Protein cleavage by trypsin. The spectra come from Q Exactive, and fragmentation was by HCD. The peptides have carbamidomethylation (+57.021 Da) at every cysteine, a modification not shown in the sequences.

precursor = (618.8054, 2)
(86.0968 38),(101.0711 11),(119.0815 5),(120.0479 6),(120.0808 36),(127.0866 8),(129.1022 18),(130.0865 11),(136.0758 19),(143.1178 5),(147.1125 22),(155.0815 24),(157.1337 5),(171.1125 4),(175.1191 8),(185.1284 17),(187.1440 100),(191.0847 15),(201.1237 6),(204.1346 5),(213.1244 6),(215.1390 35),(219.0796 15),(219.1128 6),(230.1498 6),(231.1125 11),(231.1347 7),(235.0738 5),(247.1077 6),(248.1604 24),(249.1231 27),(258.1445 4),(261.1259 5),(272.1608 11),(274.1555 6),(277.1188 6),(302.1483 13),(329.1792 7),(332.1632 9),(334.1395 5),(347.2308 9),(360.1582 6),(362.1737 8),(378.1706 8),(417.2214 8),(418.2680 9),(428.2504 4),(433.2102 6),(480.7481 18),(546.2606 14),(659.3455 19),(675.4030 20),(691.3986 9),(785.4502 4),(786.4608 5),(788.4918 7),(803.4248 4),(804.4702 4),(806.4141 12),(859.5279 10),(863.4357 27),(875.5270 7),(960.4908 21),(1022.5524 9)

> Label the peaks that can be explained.
imm(L/I): 86.0968
imm(Q): 101.0711
imm(F): 120.0808
y1: 175.1191
a2: 249.1231
b2: 277.1188
int(FPG): 302.1483
y3: 417.2214
y8++: 480.7481
y4: 546.2606
y5: 659.3455
y6: 806.4141
y7: 863.4357
y8: 960.4908

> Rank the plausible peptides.
* EFPGFLENQR: 99%

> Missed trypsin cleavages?
Count: 0.

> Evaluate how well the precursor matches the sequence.
Calc. m/z 618.8040, error +2.2 ppm.

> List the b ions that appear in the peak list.
b2.

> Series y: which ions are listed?
y1, y3, y4, y5, y6, y7 and y8.